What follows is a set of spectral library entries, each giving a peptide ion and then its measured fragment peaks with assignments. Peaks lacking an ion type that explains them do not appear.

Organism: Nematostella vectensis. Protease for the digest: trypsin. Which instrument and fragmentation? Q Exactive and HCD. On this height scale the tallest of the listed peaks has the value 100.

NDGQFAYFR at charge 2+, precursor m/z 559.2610
84.045 / 16 Imm-Q-NH3
87.056 / 43 a(1)
88.040 / 68 Imm-D
101.072 / 17 Imm-Q
120.081 / 39 Imm-F
136.076 / 32 Imm-Y
175.120 / 27 y(1)
202.083 / 40 a(2)
213.051 / 20 b(2)-NH3
230.078 / 82 b(2)
269.089 / 15 b(3)-H2O
287.099 / 19 b(3)
305.161 / 10 y(2)-NH3
322.188 / 27 y(2)
485.252 / 42 y(3)
556.290 / 70 y(4)
703.358 / 100 y(5)
831.416 / 25 y(6)
871.404 / 10 y(7)-NH3
888.439 / 59 y(7)
1003.458 / 12 y(8)
Chance of being right: 99%

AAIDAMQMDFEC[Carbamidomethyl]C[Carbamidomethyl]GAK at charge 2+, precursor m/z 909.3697
129.103 / 24 y(1)-H2O
143.082 / 27 b(2)
147.113 / 18 y(1)
201.124 / 17 y(2)-NH3
256.166 / 18 b(3)
275.172 / 21 y(3)
300.156 / 35 internal AID
371.192 / 38 b(4)
391.147 / 19 internal MQM
435.206 / 23 y(4)
442.232 / 33 b(5)
573.273 / 21 b(6)
595.232 / 39 y(5)
724.281 / 29 y(6)
871.348 / 40 y(7)
986.373 / 75 y(8)
1117.414 / 100 y(9)
1228.441 / 40 y(10)-NH3
1245.471 / 70 y(10)
1376.517 / 54 y(11)
1447.563 / 33 y(12)
1562.579 / 43 y(13)
Chance of being right: 90%

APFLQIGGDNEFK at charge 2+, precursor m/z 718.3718
101.072 / 51 Imm-Q
102.056 / 6 Imm-E
120.081 / 85 Imm-F
129.103 / 17 y(1)-H2O
130.087 / 9 y(1)-NH3
141.103 / 49 a(2)
143.118 / 13 internal IG-CO
147.113 / 17 y(1)
169.098 / 72 b(2)
171.113 / 23 internal IG
217.134 / 28 internal PF-CO
233.166 / 14 internal FL-CO
242.151 / 16 internal LQ
245.130 / 40 internal PF
261.160 / 9 internal FL
288.172 / 5 a(3)
294.182 / 34 y(2)
298.157 / 8 b(3)-H2O
299.172 / 93 internal QIG
316.167 / 72 b(3)
358.213 / 28 internal PFL
389.220 / 7 internal FLQ
401.258 / 25 a(4)
429.252 / 29 b(4)
486.273 / 22 internal PFLQ
537.267 / 19 y(4)
540.285 / 6 b(5)-NH3
557.311 / 31 b(5)
599.356 / 8 internal PFLQI
652.297 / 4 y(5)
670.393 / 13 b(6)
682.849 / 16 y(12)^2
683.352 / 16 y(12)^2 isotope
709.314 / 16 y(6)
749.317 / 5 y(7)-NH3
766.338 / 100 y(7)
862.391 / 6 y(8)-NH3
879.423 / 84 y(8)
989.465 / 7 y(9)-H2O
990.457 / 41 y(9)-NH3
1007.481 / 38 y(9)
1120.568 / 45 y(10)
1267.633 / 31 y(11)
Chance of being right: 99%

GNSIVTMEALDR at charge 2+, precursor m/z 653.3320
102.056 / 28 Imm-E
172.072 / 25 b(2)
175.120 / 29 y(1)
241.094 / 39 b(3)-H2O
354.179 / 20 b(4)-H2O
603.310 / 17 y(5)
734.354 / 27 y(6)
835.398 / 83 y(7)
934.467 / 100 y(8)
Chance of being right: 99%

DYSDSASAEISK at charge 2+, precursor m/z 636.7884
88.041 / 2 a(1)
129.103 / 16 y(1)-H2O
136.076 / 21 Imm-Y
147.113 / 7 y(1)
173.093 / 2 internal AE-CO
201.087 / 3 internal AE
203.066 / 2 internal SD
234.146 / 12 y(2)
251.103 / 100 a(2)
279.099 / 21 b(2)
288.119 / 2 internal SAE
347.231 / 7 y(3)
366.131 / 2 b(3)
476.274 / 2 y(4)
547.307 / 5 y(5)
634.340 / 13 y(6)
705.376 / 12 y(7)
792.411 / 17 y(8)
907.448 / 11 y(9)
976.456 / 5 y(10)-H2O
994.470 / 33 y(10)
Chance of being right: 99%